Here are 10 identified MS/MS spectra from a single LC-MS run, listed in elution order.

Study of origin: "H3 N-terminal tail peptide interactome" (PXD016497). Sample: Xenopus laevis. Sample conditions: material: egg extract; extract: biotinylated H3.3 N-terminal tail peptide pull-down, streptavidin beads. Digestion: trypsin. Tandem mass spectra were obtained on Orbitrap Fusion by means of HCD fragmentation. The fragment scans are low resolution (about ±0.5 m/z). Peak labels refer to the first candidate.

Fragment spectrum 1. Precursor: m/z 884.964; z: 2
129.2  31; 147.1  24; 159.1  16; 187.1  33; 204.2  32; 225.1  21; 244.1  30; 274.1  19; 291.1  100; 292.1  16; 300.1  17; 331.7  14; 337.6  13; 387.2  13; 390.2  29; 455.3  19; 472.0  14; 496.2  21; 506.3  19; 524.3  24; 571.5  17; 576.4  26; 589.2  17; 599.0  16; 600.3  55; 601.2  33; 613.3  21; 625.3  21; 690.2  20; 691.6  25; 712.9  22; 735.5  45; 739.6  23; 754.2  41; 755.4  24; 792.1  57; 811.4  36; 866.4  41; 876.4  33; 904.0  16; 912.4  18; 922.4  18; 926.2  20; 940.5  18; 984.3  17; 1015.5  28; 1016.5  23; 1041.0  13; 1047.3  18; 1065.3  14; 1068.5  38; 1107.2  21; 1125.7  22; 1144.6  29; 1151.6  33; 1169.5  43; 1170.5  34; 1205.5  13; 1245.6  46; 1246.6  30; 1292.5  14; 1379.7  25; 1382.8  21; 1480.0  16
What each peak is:
m/z 147.1: y1
m/z 204.2: y2
m/z 291.1: y3
m/z 390.2: y4
m/z 600.3: y6
m/z 1015.5: y9
m/z 1144.6: y10
m/z 1245.6: y11
m/z 1382.8: y12
m/z 735.5: y13²⁺
m/z 792.1: y14²⁺
m/z 187.1: b2
m/z 300.1: b3
m/z 387.2: b4
m/z 524.3: b5
m/z 625.3: b6
m/z 754.2: b7
m/z 940.5: b8
m/z 1068.5: b9
m/z 1169.5: b10
m/z 1379.7: b12
m/z 274.1: y3-NH3
m/z 506.3: b5-H2O
m/z 922.4: b8-H2O
m/z 1151.6: b10-H2O
m/z 496.2: a5
m/z 912.4: a8
m/z 755.4: b7 13C
m/z 1170.5: b10 13C
m/z 1246.6: y11 13C
Best hit: SVLSHTEWQTPLVSGK (confidence 0.99)
Elemental formula: C79H125N21O25; Organism: Xenopus laevis; Measured neutral mass: 1767.913 Da

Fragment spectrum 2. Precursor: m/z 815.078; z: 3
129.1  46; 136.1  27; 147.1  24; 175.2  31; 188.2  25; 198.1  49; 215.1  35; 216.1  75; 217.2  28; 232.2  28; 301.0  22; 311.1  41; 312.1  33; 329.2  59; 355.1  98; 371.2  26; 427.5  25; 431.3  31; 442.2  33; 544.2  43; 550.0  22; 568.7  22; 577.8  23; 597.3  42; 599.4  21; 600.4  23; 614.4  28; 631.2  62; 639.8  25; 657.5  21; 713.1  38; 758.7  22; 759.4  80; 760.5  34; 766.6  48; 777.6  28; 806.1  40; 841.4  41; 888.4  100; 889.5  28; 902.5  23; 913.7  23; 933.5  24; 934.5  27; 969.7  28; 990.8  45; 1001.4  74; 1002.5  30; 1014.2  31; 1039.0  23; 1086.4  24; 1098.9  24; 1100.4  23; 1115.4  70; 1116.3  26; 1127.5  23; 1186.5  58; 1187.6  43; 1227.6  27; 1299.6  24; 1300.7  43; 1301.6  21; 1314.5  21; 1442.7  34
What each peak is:
m/z 175.2: y1
m/z 232.2: y2
m/z 431.3: y4
m/z 216.1: y4²⁺
m/z 544.2: y5
m/z 631.2: y6
m/z 759.4: y7
m/z 888.4: y8
m/z 1001.4: y9
m/z 301.0: b5²⁺
m/z 841.4: b7
m/z 969.7: b8
m/z 550.0: b9²⁺
m/z 1227.6: b10
m/z 614.4: b10²⁺
m/z 1314.5: b11
m/z 1442.7: b12
m/z 600.4: b5 or y11-NH3²⁺
m/z 760.5: y7 13C
m/z 889.5: y8 13C
m/z 1002.5: y9 13C
Best hit: SELNRLQQEESQLEQSIQAGR (confidence 0.99)
Elemental formula: C99H167N33O39; Measured neutral mass: 2442.212 Da

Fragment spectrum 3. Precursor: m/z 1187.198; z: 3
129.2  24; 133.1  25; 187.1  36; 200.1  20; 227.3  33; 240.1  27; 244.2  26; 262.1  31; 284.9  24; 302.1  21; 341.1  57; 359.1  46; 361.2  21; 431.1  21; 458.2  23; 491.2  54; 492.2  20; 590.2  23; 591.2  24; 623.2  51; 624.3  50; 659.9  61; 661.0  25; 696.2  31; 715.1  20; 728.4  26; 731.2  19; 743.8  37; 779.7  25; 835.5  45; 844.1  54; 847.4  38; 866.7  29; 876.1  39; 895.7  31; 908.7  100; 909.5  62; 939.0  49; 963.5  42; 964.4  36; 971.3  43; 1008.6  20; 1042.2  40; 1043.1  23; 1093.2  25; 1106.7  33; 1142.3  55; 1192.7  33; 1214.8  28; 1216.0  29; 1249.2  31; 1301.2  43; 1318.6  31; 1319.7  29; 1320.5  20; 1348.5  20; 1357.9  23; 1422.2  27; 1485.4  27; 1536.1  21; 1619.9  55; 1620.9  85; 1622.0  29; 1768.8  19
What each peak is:
m/z 133.1: y1
m/z 262.1: y2
m/z 491.2: y5
m/z 590.2: y6
m/z 847.4: y8
m/z 1348.5: y13
m/z 187.1: b3²⁺
m/z 623.2: b5
m/z 835.5: b7
m/z 963.5: b8
m/z 1318.6: b11
m/z 659.9: b11²⁺
m/z 743.8: b13²⁺
m/z 779.7: b14²⁺
m/z 844.1: b15²⁺
m/z 908.7: b16²⁺
m/z 1042.2: b19²⁺
m/z 1106.7: b20²⁺
m/z 1142.3: b21²⁺
m/z 1192.7: b22²⁺
m/z 302.1: y3-NH3
m/z 240.1: b2-H2O
m/z 492.2: y5 13C
m/z 1319.7: b11 13C
Best hit: KEDLHPDQPEEPAAEEPAVEATESIEQVGDGEN (confidence 0.99)
Elemental formula: C148H227N39O63; Measured neutral mass: 3558.572 Da

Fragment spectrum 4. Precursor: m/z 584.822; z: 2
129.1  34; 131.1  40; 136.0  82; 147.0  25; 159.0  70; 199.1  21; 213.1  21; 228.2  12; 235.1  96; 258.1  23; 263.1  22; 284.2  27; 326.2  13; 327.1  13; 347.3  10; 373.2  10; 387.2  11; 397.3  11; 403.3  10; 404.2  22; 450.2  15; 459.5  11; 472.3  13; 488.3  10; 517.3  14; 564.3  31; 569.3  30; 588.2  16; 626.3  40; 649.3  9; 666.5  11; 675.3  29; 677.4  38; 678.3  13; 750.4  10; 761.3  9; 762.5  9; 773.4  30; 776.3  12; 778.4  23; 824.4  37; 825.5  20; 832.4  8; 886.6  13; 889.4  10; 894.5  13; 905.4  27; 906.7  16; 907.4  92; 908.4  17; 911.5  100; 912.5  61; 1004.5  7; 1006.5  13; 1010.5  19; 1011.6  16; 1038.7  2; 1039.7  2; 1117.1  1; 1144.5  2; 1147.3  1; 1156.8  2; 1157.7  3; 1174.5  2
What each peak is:
m/z 147.0: y1
m/z 450.2: y4
m/z 564.3: y5
m/z 677.4: y6
m/z 824.4: y7
m/z 911.5: y8
m/z 1010.5: y9
m/z 159.0: b2
m/z 258.1: b3
m/z 776.3: b8
m/z 129.1: y1-H2O
m/z 228.2: y2-H2O
m/z 894.5: y8-NH3
m/z 327.1: b4-H2O
m/z 905.4: b9-H2O
m/z 1004.5: b10-H2O
m/z 131.1: a2
m/z 678.3: y6 13C
m/z 825.5: y7 13C
m/z 912.5: y8 13C
Best hit: SAVSFINGFVK (confidence 0.99)
Elemental formula: C55H85N13O15; Measured neutral mass: 1167.629 Da

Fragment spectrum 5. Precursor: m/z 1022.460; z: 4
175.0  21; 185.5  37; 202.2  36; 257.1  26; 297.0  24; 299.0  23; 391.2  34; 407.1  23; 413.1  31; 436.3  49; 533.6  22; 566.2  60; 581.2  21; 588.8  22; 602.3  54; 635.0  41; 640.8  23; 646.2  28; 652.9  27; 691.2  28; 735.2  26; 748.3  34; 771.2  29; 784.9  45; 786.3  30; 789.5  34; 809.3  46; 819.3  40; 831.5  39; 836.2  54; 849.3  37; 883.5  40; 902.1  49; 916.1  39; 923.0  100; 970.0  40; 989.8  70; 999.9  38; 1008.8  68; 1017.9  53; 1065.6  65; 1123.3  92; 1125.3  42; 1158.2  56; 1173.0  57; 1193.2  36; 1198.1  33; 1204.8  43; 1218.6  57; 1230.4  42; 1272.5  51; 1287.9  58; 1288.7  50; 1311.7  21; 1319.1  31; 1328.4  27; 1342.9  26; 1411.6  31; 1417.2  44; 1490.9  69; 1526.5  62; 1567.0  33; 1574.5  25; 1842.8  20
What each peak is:
m/z 175.0: y1
m/z 789.5: y7
m/z 652.9: y13²⁺
m/z 784.9: y15²⁺
m/z 923.0: y17²⁺
m/z 1008.8: y19²⁺
m/z 1065.6: y20²⁺
m/z 1123.3: y21²⁺
m/z 1173.0: y22²⁺
m/z 1230.4: y23²⁺
m/z 1287.9: y24²⁺
m/z 902.1: y25³⁺
m/z 1490.9: y28²⁺
m/z 1526.5: y29²⁺
m/z 202.2: b2
m/z 1842.8: b18
m/z 771.2: y7-H2O
m/z 299.0: b3-H2O
Best hit: SNDGSYSLVLAGGYEDDVDNGNEFTYTGSGGRDLSGNKR (confidence 0.90)
Elemental formula: C170H256N50O68; Measured neutral mass: 4085.811 Da

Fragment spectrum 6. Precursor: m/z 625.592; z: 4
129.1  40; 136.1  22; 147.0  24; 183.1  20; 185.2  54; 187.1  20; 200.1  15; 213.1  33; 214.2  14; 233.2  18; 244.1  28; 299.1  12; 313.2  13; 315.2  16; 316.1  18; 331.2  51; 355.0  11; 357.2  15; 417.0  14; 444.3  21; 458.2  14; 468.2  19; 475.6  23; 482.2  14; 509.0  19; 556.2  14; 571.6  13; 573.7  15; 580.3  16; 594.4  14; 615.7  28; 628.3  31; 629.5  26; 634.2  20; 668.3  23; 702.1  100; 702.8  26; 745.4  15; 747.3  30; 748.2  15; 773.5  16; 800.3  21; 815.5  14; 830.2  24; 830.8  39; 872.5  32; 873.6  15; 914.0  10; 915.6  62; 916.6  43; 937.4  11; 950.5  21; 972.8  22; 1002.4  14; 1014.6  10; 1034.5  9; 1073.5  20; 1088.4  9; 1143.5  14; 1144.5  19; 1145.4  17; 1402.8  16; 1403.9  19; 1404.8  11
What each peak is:
m/z 147.0: y1
m/z 915.6: y8
m/z 1014.6: y9
m/z 1402.8: y12
m/z 702.1: y12²⁺
m/z 872.5: y15²⁺
m/z 972.8: y17²⁺
m/z 200.1: b2
m/z 315.2: b3
m/z 556.2: b6
m/z 129.1: y1-H2O
m/z 357.2: y3-H2O
m/z 183.1: b2-NH3
m/z 458.2: y4-H2O or y8²⁺
m/z 136.1: Imm-Y
m/z 916.6: y8 13C
Best hit: AQDAGLLSDIIPYKVPGRETVEK (confidence 0.90)
Elemental formula: C111H183N29O36; Measured neutral mass: 2498.339 Da

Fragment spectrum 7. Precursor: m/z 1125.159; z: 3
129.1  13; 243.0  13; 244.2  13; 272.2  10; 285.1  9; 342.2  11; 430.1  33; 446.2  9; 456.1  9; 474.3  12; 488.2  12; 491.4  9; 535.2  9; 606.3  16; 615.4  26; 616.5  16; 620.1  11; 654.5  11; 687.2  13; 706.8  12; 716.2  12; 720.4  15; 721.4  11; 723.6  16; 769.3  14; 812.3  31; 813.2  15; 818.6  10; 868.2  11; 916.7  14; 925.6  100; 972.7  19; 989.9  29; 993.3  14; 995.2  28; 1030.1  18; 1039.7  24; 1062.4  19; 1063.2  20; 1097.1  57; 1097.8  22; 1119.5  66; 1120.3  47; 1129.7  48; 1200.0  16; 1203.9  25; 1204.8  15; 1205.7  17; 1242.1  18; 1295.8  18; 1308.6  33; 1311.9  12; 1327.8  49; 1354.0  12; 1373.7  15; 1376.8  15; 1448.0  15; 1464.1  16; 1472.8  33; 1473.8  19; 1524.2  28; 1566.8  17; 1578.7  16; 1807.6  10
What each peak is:
m/z 720.4: y5
m/z 1472.8: y24²⁺
m/z 430.1: b4
m/z 687.2: b6
m/z 972.7: b8
m/z 615.4: b10²⁺
m/z 1376.8: b11
m/z 868.2: b14²⁺
m/z 925.6: b15²⁺
m/z 989.9: b16²⁺
m/z 1097.1: b18²⁺
m/z 1327.8: b23²⁺
m/z 916.7: b15-H2O²⁺
m/z 129.1: a1
m/z 1448.0: b25-H2O²⁺ or b25-NH3²⁺
m/z 1119.5: prec-H2O³⁺
Best hit: RTGDQEERQEFINMDEVDAAGFDEEWTR (confidence 0.90)
Elemental formula: C141H209N41O54S; Measured neutral mass: 3372.455 Da

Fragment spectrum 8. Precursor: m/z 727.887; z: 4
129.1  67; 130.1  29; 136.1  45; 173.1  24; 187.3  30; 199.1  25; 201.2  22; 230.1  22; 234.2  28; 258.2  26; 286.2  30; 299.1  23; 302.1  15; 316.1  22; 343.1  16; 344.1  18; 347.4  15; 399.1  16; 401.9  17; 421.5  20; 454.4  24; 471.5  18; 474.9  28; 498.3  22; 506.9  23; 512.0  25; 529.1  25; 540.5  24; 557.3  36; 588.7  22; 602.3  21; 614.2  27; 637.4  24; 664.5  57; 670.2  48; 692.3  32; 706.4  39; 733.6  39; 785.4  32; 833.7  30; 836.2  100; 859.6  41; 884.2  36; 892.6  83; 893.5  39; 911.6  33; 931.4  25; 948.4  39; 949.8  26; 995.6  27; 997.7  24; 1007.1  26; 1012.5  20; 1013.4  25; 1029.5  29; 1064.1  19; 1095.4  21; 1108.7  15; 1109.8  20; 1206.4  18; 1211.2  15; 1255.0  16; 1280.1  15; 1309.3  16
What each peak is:
m/z 234.2: y2
m/z 706.4: y6
m/z 1029.5: y9
m/z 664.5: y12²⁺
m/z 785.4: y14²⁺
m/z 836.2: y15²⁺
m/z 201.2: b2
m/z 316.1: b3
m/z 557.3: b5
m/z 129.1: y1-H2O
m/z 995.6: b9-NH3
m/z 1108.7: b10-NH3
m/z 173.1: a2
m/z 1012.5: b9 or y9-NH3
Best hit: ISDLQLLNDLLTLEGLQHADQTDKSK (confidence 0.90)
Elemental formula: C125H210N34O45; Measured neutral mass: 2907.519 Da

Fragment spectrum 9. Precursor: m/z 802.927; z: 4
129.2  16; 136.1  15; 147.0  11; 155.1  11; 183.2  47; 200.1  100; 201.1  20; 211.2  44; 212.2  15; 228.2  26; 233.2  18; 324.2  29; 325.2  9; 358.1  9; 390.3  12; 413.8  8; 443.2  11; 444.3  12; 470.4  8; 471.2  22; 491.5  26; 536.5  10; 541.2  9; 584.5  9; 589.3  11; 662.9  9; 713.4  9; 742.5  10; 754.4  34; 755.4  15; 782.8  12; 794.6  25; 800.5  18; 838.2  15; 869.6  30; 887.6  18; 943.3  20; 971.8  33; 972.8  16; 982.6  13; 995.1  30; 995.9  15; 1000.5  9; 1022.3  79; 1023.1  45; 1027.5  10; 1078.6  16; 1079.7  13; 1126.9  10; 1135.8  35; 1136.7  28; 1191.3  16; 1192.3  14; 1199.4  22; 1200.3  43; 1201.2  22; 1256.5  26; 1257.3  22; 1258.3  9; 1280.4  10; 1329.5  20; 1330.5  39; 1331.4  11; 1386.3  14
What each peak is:
m/z 147.0: y1
m/z 390.3: y4
m/z 589.3: y6
m/z 887.6: y10
m/z 444.3: y10²⁺
m/z 754.4: y15²⁺
m/z 536.5: y16³⁺
m/z 943.3: y18²⁺
m/z 971.8: y19²⁺
m/z 1022.3: y20²⁺
m/z 1078.6: y21²⁺
m/z 1135.8: y22²⁺
m/z 1256.5: y24²⁺
m/z 1329.5: y25²⁺
m/z 1386.3: y26²⁺
m/z 228.2: b2
m/z 211.2: b2-NH3
m/z 200.1: a2 or y2-H2O
m/z 869.6: y17²⁺ or y10-H2O
m/z 136.1: Imm-Y
Best hit: NIPLIFLQNITGFMVGRDYEAGGIAKDGAK (confidence 0.99)
Elemental formula: C145H230N38O42S; Measured neutral mass: 3207.679 Da

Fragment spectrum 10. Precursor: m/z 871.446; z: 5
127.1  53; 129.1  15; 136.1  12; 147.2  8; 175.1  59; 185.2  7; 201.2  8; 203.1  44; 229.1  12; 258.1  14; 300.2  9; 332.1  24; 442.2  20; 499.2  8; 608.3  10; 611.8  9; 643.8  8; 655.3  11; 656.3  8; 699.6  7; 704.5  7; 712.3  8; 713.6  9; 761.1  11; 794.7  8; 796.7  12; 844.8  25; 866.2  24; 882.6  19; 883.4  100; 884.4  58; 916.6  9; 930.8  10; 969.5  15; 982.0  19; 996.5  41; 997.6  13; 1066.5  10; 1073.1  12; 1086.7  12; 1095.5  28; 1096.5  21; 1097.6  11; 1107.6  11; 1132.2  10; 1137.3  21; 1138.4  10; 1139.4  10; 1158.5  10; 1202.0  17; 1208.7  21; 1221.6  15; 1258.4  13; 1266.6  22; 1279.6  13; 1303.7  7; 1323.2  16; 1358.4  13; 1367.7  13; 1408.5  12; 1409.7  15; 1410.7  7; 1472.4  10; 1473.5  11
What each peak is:
m/z 147.2: y1
m/z 655.3: y5
m/z 883.4: y7
m/z 442.2: y7²⁺
m/z 996.5: y8
m/z 499.2: y8²⁺
m/z 1095.5: y9
m/z 1208.7: y10
m/z 1279.6: y11
m/z 1266.6: y22²⁺
m/z 844.8: y22³⁺
m/z 1409.7: y25²⁺
m/z 203.1: b2
m/z 332.1: b3
m/z 1158.5: b10
m/z 643.8: b11²⁺
m/z 1473.5: b26²⁺
m/z 129.1: y1-H2O
m/z 258.1: y2-H2O
m/z 185.2: b2-H2O
m/z 175.1: a2
m/z 136.1: Imm-Y
m/z 884.4: y7 13C
m/z 997.6: y8 13C
m/z 1096.5: y9 13C
Best hit: AMEVDERPTEQYSDIGGLDKQIQELVEAIVLPMNHKEK (confidence 0.90)
Elemental formula: C188H306N50O64S2; Measured neutral mass: 4352.194 Da